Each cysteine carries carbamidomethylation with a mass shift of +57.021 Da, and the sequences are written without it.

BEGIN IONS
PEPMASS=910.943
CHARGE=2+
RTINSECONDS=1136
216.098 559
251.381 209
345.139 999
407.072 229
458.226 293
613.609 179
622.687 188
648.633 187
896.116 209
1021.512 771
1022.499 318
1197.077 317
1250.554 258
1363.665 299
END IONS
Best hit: TNEIINDPNNSYNKGK
Estimated probability: 0.90
Mods: none
Share of listed intensity explained: 58%
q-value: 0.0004
Neutral mass: 1819.871 Da
Identified fragments:
| m/z | ion |
|---|---|
| 1021.512 | y(9) |
| 1363.665 | y(12) |
| 216.098 | b(2) |
| 345.139 | b(3) |
| 458.226 | b(4) |

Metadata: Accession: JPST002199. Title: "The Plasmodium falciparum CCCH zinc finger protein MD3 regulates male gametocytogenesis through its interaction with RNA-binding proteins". Recorded for this sample: organism: Plasmodium falciparum. The enzyme used for digestion was trypsin. Acquired with HCD fragmentation.